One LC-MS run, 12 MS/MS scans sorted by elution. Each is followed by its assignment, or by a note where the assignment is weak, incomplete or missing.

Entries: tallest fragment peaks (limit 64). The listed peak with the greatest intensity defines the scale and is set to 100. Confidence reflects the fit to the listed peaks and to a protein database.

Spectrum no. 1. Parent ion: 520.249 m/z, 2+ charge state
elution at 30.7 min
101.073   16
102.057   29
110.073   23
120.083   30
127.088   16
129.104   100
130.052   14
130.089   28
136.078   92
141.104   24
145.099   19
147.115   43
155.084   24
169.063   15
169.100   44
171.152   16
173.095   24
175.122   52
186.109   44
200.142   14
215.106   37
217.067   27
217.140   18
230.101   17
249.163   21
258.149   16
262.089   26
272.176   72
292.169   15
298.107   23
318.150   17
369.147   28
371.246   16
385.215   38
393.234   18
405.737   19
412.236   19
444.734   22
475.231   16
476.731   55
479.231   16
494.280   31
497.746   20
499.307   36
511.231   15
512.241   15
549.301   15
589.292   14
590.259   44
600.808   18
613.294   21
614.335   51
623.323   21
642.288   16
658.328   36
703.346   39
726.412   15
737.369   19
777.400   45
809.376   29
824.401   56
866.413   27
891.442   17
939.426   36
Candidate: M(+15.99)NYDQVPR via the M+1 peak
Probability: 99%
Theoretical neutral mass: 1037.4600 Da | Species: Brochothrix thermosphacta | Stretches of unproven order: none
Fragment ions:
101.073   16 Imm-Q
102.057   29 none
110.073   23 none
120.083   30 none
127.088   16 none
129.104   100 none
130.052   14 none
130.089   28 none
136.078   92 Imm-Y
141.104   24 none
145.099   19 none
147.115   43 none
155.084   24 none
169.063   15 none
169.100   44 none
171.152   16 none
173.095   24 none
175.122   52 y1
186.109   44 none
200.142   14 none
215.106   37 none
217.067   27 none
217.140   18 none
230.101   17 none
249.163   21 none
258.149   16 none
262.089   26 b2
272.176   72 y2
292.169   15 none
298.107   23 none
318.150   17 none
369.147   28 none
371.246   16 y3
385.215   38 none
393.234   18 none
405.737   19 none
412.236   19 none
444.734   22 none
475.231   16 none
476.731   55 none
479.231   16 none
494.280   31 none
497.746   20 none
499.307   36 y4
511.231   15 p-NH3(2+)
512.241   15 none
549.301   15 none
589.292   14 none
590.259   44 none
600.808   18 none
613.294   21 none
614.335   51 y5
623.323   21 none
642.288   16 none
658.328   36 none
703.346   39 none
726.412   15 none
737.369   19 none
777.400   45 y6
809.376   29 none
824.401   56 none
866.413   27 none
891.442   17 y7
939.426   36 none

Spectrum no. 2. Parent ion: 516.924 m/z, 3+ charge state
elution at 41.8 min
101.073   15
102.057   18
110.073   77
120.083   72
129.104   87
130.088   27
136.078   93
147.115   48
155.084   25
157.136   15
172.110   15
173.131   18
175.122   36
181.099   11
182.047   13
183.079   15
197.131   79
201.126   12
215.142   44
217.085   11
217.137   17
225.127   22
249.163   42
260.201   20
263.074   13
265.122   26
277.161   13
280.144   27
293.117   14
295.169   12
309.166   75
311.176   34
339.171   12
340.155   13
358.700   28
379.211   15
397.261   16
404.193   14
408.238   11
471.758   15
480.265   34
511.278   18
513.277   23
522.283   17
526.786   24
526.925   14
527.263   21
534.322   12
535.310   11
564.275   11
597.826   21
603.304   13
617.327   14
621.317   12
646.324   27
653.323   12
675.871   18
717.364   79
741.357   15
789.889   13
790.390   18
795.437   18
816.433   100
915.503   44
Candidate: ELDM(+15.99)TFNFHHLK via the M+1 peak
Probability: 99%
Theoretical neutral mass: 1546.7238 Da | Species: Brochothrix thermosphacta | Stretches of unproven order: E1-M4, N7-F8
Fragment ions:
101.073   15 none
102.057   18 a1
110.073   77 Imm-H
120.083   72 Imm-F
129.104   87 y1-H2O
130.088   27 y1-NH3
136.078   93 none
147.115   48 y1
155.084   25 none
157.136   15 none
172.110   15 none
173.131   18 none
175.122   36 none
181.099   11 none
182.047   13 none
183.079   15 none
197.131   79 none
201.126   12 none
215.142   44 a2
217.085   11 none
217.137   17 none
225.127   22 b2-H2O
249.163   42 none
260.201   20 y2
263.074   13 none
265.122   26 none
277.161   13 none
280.144   27 none
293.117   14 none
295.169   12 none
309.166   75 none
311.176   34 none
339.171   12 none
340.155   13 b3-H2O
358.700   28 none
379.211   15 none
397.261   16 y3
404.193   14 none
408.238   11 none
471.758   15 y7(2+)
480.265   34 none
511.278   18 none
513.277   23 y8-H2O(2+)
522.283   17 y8(2+)
526.786   24 none
526.925   14 none
527.263   21 none
534.322   12 y4
535.310   11 none
564.275   11 none
597.826   21 none
603.304   13 none
617.327   14 none
621.317   12 none
646.324   27 none
653.323   12 none
675.871   18 none
717.364   79 none
741.357   15 none
789.889   13 none
790.390   18 none
795.437   18 y6
816.433   100 none
915.503   44 none

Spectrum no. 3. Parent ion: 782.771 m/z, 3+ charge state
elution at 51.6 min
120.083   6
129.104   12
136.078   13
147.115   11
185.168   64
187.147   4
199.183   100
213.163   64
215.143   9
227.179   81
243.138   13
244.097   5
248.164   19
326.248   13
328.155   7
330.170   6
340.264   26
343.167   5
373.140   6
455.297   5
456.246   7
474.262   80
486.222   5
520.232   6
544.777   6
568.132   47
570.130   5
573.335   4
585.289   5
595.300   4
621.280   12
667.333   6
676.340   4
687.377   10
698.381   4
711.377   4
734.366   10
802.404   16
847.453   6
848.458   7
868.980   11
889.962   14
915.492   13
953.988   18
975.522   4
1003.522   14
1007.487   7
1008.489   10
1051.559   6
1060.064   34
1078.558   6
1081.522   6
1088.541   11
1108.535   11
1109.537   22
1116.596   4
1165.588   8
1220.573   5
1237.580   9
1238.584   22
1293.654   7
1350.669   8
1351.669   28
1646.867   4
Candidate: IILVNEELKQSYLDNVPETK via the M+1 peak
Probability: 99%
Theoretical neutral mass: 2344.2526 Da | Species: Brochothrix thermosphacta | Stretches of unproven order: N5-L8, P17-E18
Fragment ions:
120.083   6 none
129.104   12 y1-H2O
136.078   13 Imm-Y
147.115   11 y1
185.168   64 int LV-CO
187.147   4 none
199.183   100 a2
213.163   64 int LV
215.143   9 int EL-CO
227.179   81 b2
243.138   13 int EL
244.097   5 int NE
248.164   19 y2
326.248   13 int ILV
328.155   7 int PET
330.170   6 none
340.264   26 b3
343.167   5 int VNE
373.140   6 int NEE
455.297   5 none
456.246   7 none
474.262   80 y4
486.222   5 none
520.232   6 none
544.777   6 none
568.132   47 none
570.130   5 none
573.335   4 y5
585.289   5 none
595.300   4 none
621.280   12 none
667.333   6 none
676.340   4 none
687.377   10 y6
698.381   4 none
711.377   4 y12(2+)
734.366   10 none
802.404   16 y7
847.453   6 none
848.458   7 none
868.980   11 none
889.962   14 none
915.492   13 y8
953.988   18 y16(2+)
975.522   4 none
1003.522   14 y17(2+)
1007.487   7 none
1008.489   10 none
1051.559   6 y18-NH3(2+)
1060.064   34 y18(2+)
1078.558   6 y9
1081.522   6 none
1088.541   11 none
1108.535   11 none
1109.537   22 none
1116.596   4 none
1165.588   8 y10
1220.573   5 none
1237.580   9 none
1238.584   22 none
1293.654   7 y11
1350.669   8 none
1351.669   28 none
1646.867   4 none

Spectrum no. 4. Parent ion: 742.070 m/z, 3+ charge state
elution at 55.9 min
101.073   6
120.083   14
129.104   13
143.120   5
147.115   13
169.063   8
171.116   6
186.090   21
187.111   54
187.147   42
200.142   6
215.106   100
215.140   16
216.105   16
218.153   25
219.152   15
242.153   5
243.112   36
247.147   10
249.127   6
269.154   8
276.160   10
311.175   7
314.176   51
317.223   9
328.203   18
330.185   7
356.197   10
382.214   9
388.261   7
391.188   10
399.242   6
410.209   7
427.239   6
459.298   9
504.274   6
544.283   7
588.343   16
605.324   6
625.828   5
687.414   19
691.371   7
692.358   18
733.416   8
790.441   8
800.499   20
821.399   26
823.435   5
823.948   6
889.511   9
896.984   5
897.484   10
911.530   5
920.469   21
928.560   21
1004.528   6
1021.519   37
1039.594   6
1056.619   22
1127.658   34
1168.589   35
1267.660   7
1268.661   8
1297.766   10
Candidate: TLSQFGTELDQIVVTEKDAK via the M+2 peak
Probability: 90%
Theoretical neutral mass: 2221.1478 Da | Species: Brochothrix thermosphacta | Stretches of unproven order: T1-L2, S3-Q4, F5-I12, T15-D18
Fragment ions:
101.073   6 Imm-Q
120.083   14 Imm-F
129.104   13 y1-H2O
143.120   5 none
147.115   13 y1
169.063   8 none
171.116   6 none
186.090   21 none
187.111   54 none
187.147   42 a2
200.142   6 y2-H2O
215.106   100 none
215.140   16 b2
216.105   16 none
218.153   25 y2
219.152   15 none
242.153   5 none
243.112   36 none
247.147   10 none
249.127   6 none
269.154   8 none
276.160   10 none
311.175   7 none
314.176   51 none
317.223   9 none
328.203   18 none
330.185   7 none
356.197   10 none
382.214   9 none
388.261   7 none
391.188   10 none
399.242   6 none
410.209   7 none
427.239   6 none
459.298   9 none
504.274   6 none
544.283   7 none
588.343   16 none
605.324   6 none
625.828   5 none
687.414   19 none
691.371   7 y6
692.358   18 none
733.416   8 none
790.441   8 y7
800.499   20 none
821.399   26 none
823.435   5 none
823.948   6 none
889.511   9 y8
896.984   5 y16(2+)
897.484   10 y16(2+)+i
911.530   5 none
920.469   21 none
928.560   21 none
1004.528   6 y18(2+)
1021.519   37 none
1039.594   6 none
1056.619   22 none
1127.658   34 none
1168.589   35 none
1267.660   7 none
1268.661   8 none
1297.766   10 none

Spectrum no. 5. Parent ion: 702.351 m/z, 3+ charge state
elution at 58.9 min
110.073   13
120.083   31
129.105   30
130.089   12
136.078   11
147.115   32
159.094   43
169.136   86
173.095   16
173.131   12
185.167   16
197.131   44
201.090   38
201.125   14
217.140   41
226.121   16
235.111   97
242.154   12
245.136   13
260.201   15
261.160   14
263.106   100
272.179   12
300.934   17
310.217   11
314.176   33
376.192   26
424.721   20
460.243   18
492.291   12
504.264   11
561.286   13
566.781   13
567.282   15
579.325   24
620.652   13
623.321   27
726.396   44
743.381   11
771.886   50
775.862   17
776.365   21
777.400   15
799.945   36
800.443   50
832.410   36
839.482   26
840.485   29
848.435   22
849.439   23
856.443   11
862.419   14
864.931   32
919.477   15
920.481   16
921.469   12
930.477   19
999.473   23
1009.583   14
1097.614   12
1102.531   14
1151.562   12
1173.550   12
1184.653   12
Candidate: DFLWGGALAAHQFEGGWNK via the M+1 peak
Probability: 90%
Theoretical neutral mass: 2102.9963 Da | Stretches of unproven order: D1-F2, G6-A9, H11-E14, G16-W17
Fragment ions:
110.073   13 Imm-H
120.083   31 Imm-F
129.105   30 y1-H2O
130.089   12 y1-NH3
136.078   11 none
147.115   32 y1
159.094   43 Imm-W
169.136   86 none
173.095   16 none
173.131   12 none
185.167   16 none
197.131   44 none
201.090   38 none
201.125   14 none
217.140   41 none
226.121   16 none
235.111   97 a2
242.154   12 int GAL
245.136   13 none
260.201   15 none
261.160   14 y2
263.106   100 b2
272.179   12 none
300.934   17 none
310.217   11 none
314.176   33 none
376.192   26 b3
424.721   20 none
460.243   18 none
492.291   12 none
504.264   11 y4
561.286   13 y5
566.781   13 none
567.282   15 none
579.325   24 none
620.652   13 none
623.321   27 none
726.396   44 none
743.381   11 y14(2+)
771.886   50 y15(2+)
775.862   17 none
776.365   21 none
777.400   15 none
799.945   36 none
800.443   50 none
832.410   36 none
839.482   26 none
840.485   29 none
848.435   22 none
849.439   23 none
856.443   11 none
862.419   14 none
864.931   32 y16(2+)
919.477   15 none
920.481   16 none
921.469   12 y17(2+)
930.477   19 none
999.473   23 none
1009.583   14 none
1097.614   12 none
1102.531   14 y9
1151.562   12 none
1173.550   12 y10
1184.653   12 none

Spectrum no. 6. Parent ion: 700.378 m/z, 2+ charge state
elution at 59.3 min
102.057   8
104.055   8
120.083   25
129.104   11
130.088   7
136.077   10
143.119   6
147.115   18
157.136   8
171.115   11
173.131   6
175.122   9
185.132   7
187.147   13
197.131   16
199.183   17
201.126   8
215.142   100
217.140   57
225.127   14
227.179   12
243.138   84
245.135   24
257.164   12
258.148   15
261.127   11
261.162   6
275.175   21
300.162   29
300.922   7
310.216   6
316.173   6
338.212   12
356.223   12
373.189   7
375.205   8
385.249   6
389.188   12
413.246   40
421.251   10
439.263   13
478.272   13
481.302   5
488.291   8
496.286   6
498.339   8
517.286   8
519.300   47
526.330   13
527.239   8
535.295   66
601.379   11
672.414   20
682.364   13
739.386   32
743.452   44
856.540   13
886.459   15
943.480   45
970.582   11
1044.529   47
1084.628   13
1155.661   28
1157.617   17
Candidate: ELLTGFGFP(+15.99)FQK
Probability: 75%
Fragment ions:
102.057   8 a1
104.055   8 none
120.083   25 Imm-F
129.104   11 y1-H2O
130.088   7 y1-NH3
136.077   10 none
143.119   6 none
147.115   18 y1
157.136   8 none
171.115   11 none
173.131   6 none
175.122   9 none
185.132   7 none
187.147   13 none
197.131   16 none
199.183   17 int LL-CO
201.126   8 none
215.142   100 a2
217.140   57 none
225.127   14 b2-H2O
227.179   12 int LL
243.138   84 b2
245.135   24 none
257.164   12 y2-H2O
258.148   15 y2-NH3
261.127   11 int FP(+15.99)
261.162   6 none
275.175   21 y2
300.162   29 none
300.922   7 none
310.216   6 none
316.173   6 none
338.212   12 b3-H2O
356.223   12 b3
373.189   7 none
375.205   8 none
385.249   6 int LLTG
389.188   12 int P(+15.99)FQ
413.246   40 none
421.251   10 none
439.263   13 b4-H2O
478.272   13 none
481.302   5 none
488.291   8 none
496.286   6 b5-H2O
498.339   8 none
517.286   8 y4-H2O
519.300   47 none
526.330   13 none
527.239   8 none
535.295   66 y4
601.379   11 none
672.414   20 none
682.364   13 y5
739.386   32 y6
743.452   44 none
856.540   13 none
886.459   15 y7
943.480   45 y8
970.582   11 none
1044.529   47 y9
1084.628   13 none
1155.661   28 none
1157.617   17 y10

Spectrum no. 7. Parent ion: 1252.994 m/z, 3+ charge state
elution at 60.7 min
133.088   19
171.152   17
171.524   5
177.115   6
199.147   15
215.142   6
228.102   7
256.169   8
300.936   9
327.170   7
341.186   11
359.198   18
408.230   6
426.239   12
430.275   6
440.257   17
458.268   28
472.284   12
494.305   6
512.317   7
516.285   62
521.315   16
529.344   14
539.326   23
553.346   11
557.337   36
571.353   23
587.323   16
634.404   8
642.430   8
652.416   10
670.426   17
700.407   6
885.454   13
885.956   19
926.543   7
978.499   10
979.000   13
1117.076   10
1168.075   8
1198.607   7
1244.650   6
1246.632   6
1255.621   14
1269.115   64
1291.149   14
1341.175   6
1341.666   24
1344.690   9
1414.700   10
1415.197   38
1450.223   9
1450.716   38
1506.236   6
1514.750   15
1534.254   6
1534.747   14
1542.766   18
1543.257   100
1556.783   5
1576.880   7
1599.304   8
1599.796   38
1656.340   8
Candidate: VVGSTLIGQAFTAN(+0.98)YYLWGRPDTGEAASQLAPNSAK via the M+2 peak
Probability: 85%
Theoretical neutral mass: 3753.8639 Da | Species: Brochothrix thermosphacta | Stretches of unproven order: S4-T5, N14-L17, G19-R20, P21-D22, T23-Q29, P32-K36
Fragment ions:
133.088   19 none
171.152   17 a2
171.524   5 none
177.115   6 none
199.147   15 b2
215.142   6 int TL
228.102   7 none
256.169   8 b3
300.936   9 none
327.170   7 none
341.186   11 none
359.198   18 int GSTL
408.230   6 none
426.239   12 b5-H2O
430.275   6 none
440.257   17 none
458.268   28 none
472.284   12 none
494.305   6 none
512.317   7 none
516.285   62 y5
521.315   16 none
529.344   14 a6
539.326   23 b6-H2O
553.346   11 none
557.337   36 b6
571.353   23 none
587.323   16 y6
634.404   8 none
642.430   8 a7
652.416   10 b7-H2O
670.426   17 b7
700.407   6 y7
885.454   13 y18(2+)
885.956   19 y18(2+)+i
926.543   7 b10
978.499   10 y19(2+)
979.000   13 y19(2+)+i
1117.076   10 none
1168.075   8 none
1198.607   7 none
1244.650   6 none
1246.632   6 p-NH3(3+)
1255.621   14 y23(2+)
1269.115   64 none
1291.149   14 y24(2+)
1341.175   6 b25-NH3(2+)
1341.666   24 y25(2+)
1344.690   9 y14
1414.700   10 none
1415.197   38 y26(2+)
1450.223   9 none
1450.716   38 y27(2+)
1506.236   6 y28-NH3(2+)
1514.750   15 y28(2+)
1534.254   6 y29-H2O(2+)
1534.747   14 y29-NH3(2+)
1542.766   18 none
1543.257   100 y29(2+)
1556.783   5 y16
1576.880   7 none
1599.304   8 none
1599.796   38 y30(2+)
1656.340   8 y31(2+)

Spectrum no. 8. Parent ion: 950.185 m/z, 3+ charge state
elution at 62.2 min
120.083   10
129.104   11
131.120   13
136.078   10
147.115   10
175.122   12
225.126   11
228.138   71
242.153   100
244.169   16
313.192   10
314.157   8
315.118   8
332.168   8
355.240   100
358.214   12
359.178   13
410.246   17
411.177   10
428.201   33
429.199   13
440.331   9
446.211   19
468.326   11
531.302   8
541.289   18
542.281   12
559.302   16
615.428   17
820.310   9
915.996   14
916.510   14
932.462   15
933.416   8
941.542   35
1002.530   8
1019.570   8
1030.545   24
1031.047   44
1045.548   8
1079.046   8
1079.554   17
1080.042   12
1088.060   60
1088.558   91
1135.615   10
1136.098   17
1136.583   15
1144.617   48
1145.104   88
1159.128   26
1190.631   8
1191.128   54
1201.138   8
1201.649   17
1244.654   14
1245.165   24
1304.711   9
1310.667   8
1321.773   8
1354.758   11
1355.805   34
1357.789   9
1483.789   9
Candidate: LQLIPSGIFYDDKLSIIGN(+0.98)GM(+15.99)VVNPK
Probability: 80%
Fragment ions:
120.083   10 Imm-F
129.104   11 y1-H2O
131.120   13 none
136.078   10 Imm-Y
147.115   10 y1
175.122   12 none
225.126   11 b2-NH3
228.138   71 none
242.153   100 b2
244.169   16 y2
313.192   10 int VVN
314.157   8 none
315.118   8 none
332.168   8 none
355.240   100 b3
358.214   12 y3
359.178   13 none
410.246   17 int VVNP
411.177   10 none
428.201   33 none
429.199   13 none
440.331   9 a4
446.211   19 none
468.326   11 b4
531.302   8 none
541.289   18 none
542.281   12 none
559.302   16 none
615.428   17 none
820.310   9 none
915.996   14 none
916.510   14 none
932.462   15 y9
933.416   8 none
941.542   35 none
1002.530   8 none
1019.570   8 none
1030.545   24 none
1031.047   44 none
1045.548   8 y10
1079.046   8 none
1079.554   17 none
1080.042   12 none
1088.060   60 none
1088.558   91 none
1135.615   10 none
1136.098   17 none
1136.583   15 none
1144.617   48 none
1145.104   88 none
1159.128   26 y22-CH4SO(2+)
1190.631   8 none
1191.128   54 y22(2+)
1201.138   8 none
1201.649   17 none
1244.654   14 none
1245.165   24 none
1304.711   9 none
1310.667   8 none
1321.773   8 none
1354.758   11 none
1355.805   34 none
1357.789   9 none
1483.789   9 none

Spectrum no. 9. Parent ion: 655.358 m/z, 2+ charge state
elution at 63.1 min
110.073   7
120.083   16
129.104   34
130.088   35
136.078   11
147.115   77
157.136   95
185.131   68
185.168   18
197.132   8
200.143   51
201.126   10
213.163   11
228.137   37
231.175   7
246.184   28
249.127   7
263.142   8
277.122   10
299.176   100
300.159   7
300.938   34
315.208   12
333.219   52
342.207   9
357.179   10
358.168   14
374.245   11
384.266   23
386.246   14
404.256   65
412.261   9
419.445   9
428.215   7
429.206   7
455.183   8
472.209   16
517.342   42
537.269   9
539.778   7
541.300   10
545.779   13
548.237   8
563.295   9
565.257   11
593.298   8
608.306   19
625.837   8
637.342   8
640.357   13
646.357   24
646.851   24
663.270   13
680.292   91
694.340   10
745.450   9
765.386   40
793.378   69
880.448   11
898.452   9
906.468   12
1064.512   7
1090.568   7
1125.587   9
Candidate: ALNIEDIIASVK with an aluminium ion in place of three protons (+23.958 Da) (unlocalised)
Probability: 90%
Species: Brochothrix thermosphacta
Fragment ions:
110.073   7 none
120.083   16 none
129.104   34 y1-H2O
130.088   35 y1-NH3
136.078   11 none
147.115   77 y1
157.136   95 a2
185.131   68 b2
185.168   18 none
197.132   8 none
200.143   51 int LN-CO
201.126   10 none
213.163   11 none
228.137   37 int LN
231.175   7 none
246.184   28 y2
249.127   7 none
263.142   8 none
277.122   10 none
299.176   100 b3
300.159   7 none
300.938   34 none
315.208   12 y3-H2O
333.219   52 y3
342.207   9 int DII
357.179   10 none
358.168   14 none
374.245   11 none
384.266   23 a4
386.246   14 y4-H2O
404.256   65 y4
412.261   9 b4
419.445   9 none
428.215   7 none
429.206   7 none
455.183   8 none
472.209   16 none
517.342   42 y5
537.269   9 a5
539.778   7 none
541.300   10 none
545.779   13 none
548.237   8 b5-NH3
563.295   9 y10(2+)
565.257   11 b5
593.298   8 none
608.306   19 none
625.837   8 none
637.342   8 none
640.357   13 none
646.357   24 p-H2O(2+)
646.851   24 p-NH3(2+)
663.270   13 b6-NH3
680.292   91 b6
694.340   10 none
745.450   9 y7
765.386   40 a7
793.378   69 b7
880.448   11 y8-H2O
898.452   9 y8
906.468   12 b8
1064.512   7 none
1090.568   7 none
1125.587   9 y10

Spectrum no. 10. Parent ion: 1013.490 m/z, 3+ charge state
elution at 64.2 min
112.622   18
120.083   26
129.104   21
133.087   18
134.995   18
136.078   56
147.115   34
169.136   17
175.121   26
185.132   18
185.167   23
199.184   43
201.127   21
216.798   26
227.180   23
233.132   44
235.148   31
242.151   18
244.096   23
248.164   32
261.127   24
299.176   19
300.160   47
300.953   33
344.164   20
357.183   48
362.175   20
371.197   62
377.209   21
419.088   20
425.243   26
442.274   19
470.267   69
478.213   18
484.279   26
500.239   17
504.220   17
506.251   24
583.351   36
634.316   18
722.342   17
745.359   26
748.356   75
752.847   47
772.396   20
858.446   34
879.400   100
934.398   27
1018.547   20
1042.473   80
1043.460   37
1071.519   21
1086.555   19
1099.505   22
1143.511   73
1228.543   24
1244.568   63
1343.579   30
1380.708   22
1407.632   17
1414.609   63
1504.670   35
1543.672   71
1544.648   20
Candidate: LIDGAISGM(+15.99)LDSLDDPYTTYMNQEETK via the M+2 peak
Probability: 90%
Theoretical neutral mass: 3035.3627 Da | Stretches of unproven order: D3-A5, S7-D15
Fragment ions:
112.622   18 none
120.083   26 none
129.104   21 y1-H2O
133.087   18 none
134.995   18 none
136.078   56 Imm-Y
147.115   34 y1
169.136   17 none
175.121   26 none
185.132   18 none
185.167   23 none
199.184   43 a2
201.127   21 none
216.798   26 none
227.180   23 b2
233.132   44 none
235.148   31 none
242.151   18 int GAI
244.096   23 int DGA
248.164   32 y2
261.127   24 none
299.176   19 none
300.160   47 none
300.953   33 none
344.164   20 int PYT-H2O
357.183   48 int IDGA
362.175   20 int PYT
371.197   62 none
377.209   21 y3
419.088   20 none
425.243   26 none
442.274   19 a5
470.267   69 b5
478.213   18 none
484.279   26 none
500.239   17 none
504.220   17 none
506.251   24 y4
583.351   36 b6
634.316   18 y5
722.342   17 none
745.359   26 none
748.356   75 y6
752.847   47 y12(2+)
772.396   20 none
858.446   34 none
879.400   100 y7
934.398   27 none
1018.547   20 none
1042.473   80 y8
1043.460   37 none
1071.519   21 none
1086.555   19 none
1099.505   22 none
1143.511   73 y9
1228.543   24 none
1244.568   63 y10
1343.579   30 none
1380.708   22 none
1407.632   17 y11
1414.609   63 none
1504.670   35 y12
1543.672   71 none
1544.648   20 none

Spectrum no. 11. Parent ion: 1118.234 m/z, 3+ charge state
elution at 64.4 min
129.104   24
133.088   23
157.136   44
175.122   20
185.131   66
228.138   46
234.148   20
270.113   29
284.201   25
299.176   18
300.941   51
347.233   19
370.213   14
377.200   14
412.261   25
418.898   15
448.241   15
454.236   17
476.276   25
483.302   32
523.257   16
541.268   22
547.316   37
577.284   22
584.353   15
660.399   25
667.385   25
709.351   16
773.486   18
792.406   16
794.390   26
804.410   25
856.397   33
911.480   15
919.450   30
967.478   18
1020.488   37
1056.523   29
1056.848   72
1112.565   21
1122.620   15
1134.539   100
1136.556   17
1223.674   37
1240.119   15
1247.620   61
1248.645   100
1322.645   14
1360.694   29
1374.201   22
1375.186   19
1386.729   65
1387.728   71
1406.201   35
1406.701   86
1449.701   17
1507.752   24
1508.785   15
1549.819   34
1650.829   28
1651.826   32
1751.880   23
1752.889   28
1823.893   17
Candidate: LAGPDSPAM(+15.99)PFASSIEKEFLINTDQVEAAMR via the M+1 peak
Probability: 98%
Theoretical neutral mass: 3350.6163 Da | Species: Brochothrix thermosphacta | Stretches of unproven order: L1-A2, G3-D5, P7-A8, P10-E18, Q25-V26, A29-M30
Fragment ions:
129.104   24 none
133.088   23 none
157.136   44 a2
175.122   20 y1
185.131   66 b2
228.138   46 none
234.148   20 none
270.113   29 int GPD
284.201   25 none
299.176   18 none
300.941   51 none
347.233   19 none
370.213   14 none
377.200   14 y3
412.261   25 none
418.898   15 none
448.241   15 y4
454.236   17 b5
476.276   25 none
483.302   32 none
523.257   16 b6-H2O
541.268   22 b6
547.316   37 none
577.284   22 y5
584.353   15 none
660.399   25 none
667.385   25 none
709.351   16 b8
773.486   18 none
792.406   16 none
794.390   26 none
804.410   25 y7
856.397   33 b9
911.480   15 none
919.450   30 y8
967.478   18 none
1020.488   37 y9
1056.523   29 y29(3+)
1056.848   72 none
1112.565   21 none
1122.620   15 none
1134.539   100 y10
1136.556   17 none
1223.674   37 none
1240.119   15 y22-NH3(2+)
1247.620   61 y11
1248.645   100 y22(2+)
1322.645   14 none
1360.694   29 y12
1374.201   22 y25-CH4SO(2+)
1375.186   19 none
1386.729   65 none
1387.728   71 none
1406.201   35 y25(2+)
1406.701   86 y25(2+)+i
1449.701   17 y26(2+)
1507.752   24 y13
1508.785   15 none
1549.819   34 none
1650.829   28 none
1651.826   32 none
1751.880   23 none
1752.889   28 none
1823.893   17 none

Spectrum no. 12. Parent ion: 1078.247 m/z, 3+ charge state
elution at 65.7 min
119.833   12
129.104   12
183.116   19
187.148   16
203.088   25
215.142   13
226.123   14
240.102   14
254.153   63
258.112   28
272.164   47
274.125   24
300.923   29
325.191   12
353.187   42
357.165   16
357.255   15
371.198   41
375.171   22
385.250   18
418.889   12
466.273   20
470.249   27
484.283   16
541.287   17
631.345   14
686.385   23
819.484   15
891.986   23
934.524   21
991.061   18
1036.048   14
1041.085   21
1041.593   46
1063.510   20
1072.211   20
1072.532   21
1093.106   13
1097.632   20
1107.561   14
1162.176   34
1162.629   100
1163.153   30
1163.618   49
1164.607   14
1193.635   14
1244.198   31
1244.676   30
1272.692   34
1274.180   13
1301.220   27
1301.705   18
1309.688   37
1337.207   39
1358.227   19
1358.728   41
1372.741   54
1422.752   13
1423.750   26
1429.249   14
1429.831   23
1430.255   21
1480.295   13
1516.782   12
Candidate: LSALMDNYELTLTDALERPALTLPIEEAK via the M+2 peak
Probability: 50%
Alternative assignments: LSALMDN(+0.98)YELTLTDALERPALTLPIEEAK via the M+1 peak [10%]
Deamidation and a 13C precursor both add about 1 Da.
Fragment ions (best match):
119.833   12 none
129.104   12 y1-H2O
183.116   19 b2-H2O
187.148   16 none
203.088   25 none
215.142   13 none
226.123   14 none
240.102   14 none
254.153   63 b3-H2O
258.112   28 none
272.164   47 b3
274.125   24 none
300.923   29 none
325.191   12 none
353.187   42 none
357.165   16 none
357.255   15 a4
371.198   41 none
375.171   22 none
385.250   18 b4
418.889   12 none
466.273   20 none
470.249   27 none
484.283   16 none
541.287   17 none
631.345   14 none
686.385   23 y6
819.484   15 none
891.986   23 none
934.524   21 none
991.061   18 none
1036.048   14 none
1041.085   21 y19(2+)
1041.593   46 y19(2+)+i
1063.510   20 none
1072.211   20 none
1072.532   21 none
1093.106   13 none
1097.632   20 y20(2+)
1107.561   14 none
1162.176   34 none
1162.629   100 none
1163.153   30 none
1163.618   49 none
1164.607   14 none
1193.635   14 none
1244.198   31 none
1244.676   30 none
1272.692   34 none
1274.180   13 none
1301.220   27 none
1301.705   18 none
1309.688   37 none
1337.207   39 none
1358.227   19 y24(2+)
1358.728   41 y24(2+)+i
1372.741   54 none
1422.752   13 none
1423.750   26 y25(2+)
1429.249   14 none
1429.831   23 none
1430.255   21 none
1480.295   13 y26(2+)
1516.782   12 none

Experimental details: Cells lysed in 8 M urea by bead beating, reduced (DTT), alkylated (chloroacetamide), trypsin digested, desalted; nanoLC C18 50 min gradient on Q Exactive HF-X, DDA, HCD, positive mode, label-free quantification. Sample conditions: material: bacterial cells; medium: meat simulation medium; time: exponential growth phase. The proteins were cleaved with trypsin. Setup: Q Exactive HF-X, HCD.